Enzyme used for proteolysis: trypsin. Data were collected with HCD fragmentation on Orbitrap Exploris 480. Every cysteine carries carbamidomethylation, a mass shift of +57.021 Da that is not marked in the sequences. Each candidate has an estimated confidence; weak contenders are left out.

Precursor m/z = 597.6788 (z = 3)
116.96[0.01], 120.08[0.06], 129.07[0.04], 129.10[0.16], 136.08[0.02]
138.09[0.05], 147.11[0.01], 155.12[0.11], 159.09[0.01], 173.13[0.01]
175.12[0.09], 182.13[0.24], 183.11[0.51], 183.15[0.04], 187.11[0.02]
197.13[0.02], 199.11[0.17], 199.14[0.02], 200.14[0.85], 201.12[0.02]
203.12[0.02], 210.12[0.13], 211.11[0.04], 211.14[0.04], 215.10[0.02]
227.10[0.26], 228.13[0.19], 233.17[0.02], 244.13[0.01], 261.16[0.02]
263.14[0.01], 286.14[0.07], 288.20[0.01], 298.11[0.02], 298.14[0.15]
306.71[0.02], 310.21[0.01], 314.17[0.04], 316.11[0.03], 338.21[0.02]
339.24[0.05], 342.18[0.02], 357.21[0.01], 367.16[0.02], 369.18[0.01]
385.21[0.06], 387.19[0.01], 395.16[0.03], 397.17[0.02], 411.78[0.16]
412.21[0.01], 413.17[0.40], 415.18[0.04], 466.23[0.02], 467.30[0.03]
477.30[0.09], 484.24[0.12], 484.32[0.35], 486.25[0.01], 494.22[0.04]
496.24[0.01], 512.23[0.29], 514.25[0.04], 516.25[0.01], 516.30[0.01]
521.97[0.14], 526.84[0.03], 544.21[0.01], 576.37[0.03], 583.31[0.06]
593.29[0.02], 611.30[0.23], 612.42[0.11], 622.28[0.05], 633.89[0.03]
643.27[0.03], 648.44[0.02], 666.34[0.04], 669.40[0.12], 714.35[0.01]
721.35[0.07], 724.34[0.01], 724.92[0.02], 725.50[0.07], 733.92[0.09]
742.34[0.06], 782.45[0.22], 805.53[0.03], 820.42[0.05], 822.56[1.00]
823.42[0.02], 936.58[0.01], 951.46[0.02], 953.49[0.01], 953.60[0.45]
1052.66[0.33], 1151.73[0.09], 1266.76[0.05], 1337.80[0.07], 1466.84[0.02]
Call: QVPEADVVMPLKPVIR - firm, 99%
Molecular formula: C81H139N21O22S | Calculated monoisotopic mass: 1790.0124 Da | Explained intensity: 77% | Bonds covered: 13 of 15 | Neutral mass: 1790.015 Da
Annotation:
- y7+, 822.56
- a2+, 200.14
- y8+, 953.60
- PEAD internal, 413.17
- y4+, 484.32
- y9+, 1052.66
- PEADV internal, 512.23
- PE internal, 227.10
- PEADVV internal, 611.30
- y14++, 782.45
- b2+, 228.13
- PE-CO internal, 199.11
- y7++, 411.78
- PEA internal, 298.14
- y14+++, 521.97
- b2-H2O+, 210.12
- y12++, 669.40
- y5+, 612.42
- y8++, 477.30
- y1+, 175.12
- y13++, 733.92
- y10+, 1151.73
- y12+, 1337.80
- y6+, 725.50
- ADV internal, 286.14
- b7-H2O+, 721.35
- ADVV internal, 385.21
- y11+, 1266.76
- b6-H2O+, 622.28
- PLK internal, 339.24
- b8-H2O+, 820.42
- b2-NH3+, 211.11
- EADV internal, 415.18
- DVV internal, 314.17
- PL internal, 211.14
- PL-CO internal, 183.15
- y10++, 576.37
- y11++, 633.89
- y4-NH3+, 467.30
- y9++, 526.84
- y7-NH3+, 805.53
- EAD internal, 316.11
- DV internal, 215.10
- y5++, 306.71
- y13+, 1466.84
- PLKPVI internal, 648.44
- b9-H2O+, 951.46
- y13-H2O++, 724.92
- VV internal, 199.14
- MPL internal, 342.18
- VP internal, 197.13
- DV-CO internal, 187.11
- PVI internal, 310.21
- y2+, 288.20
- y8-NH3+, 936.58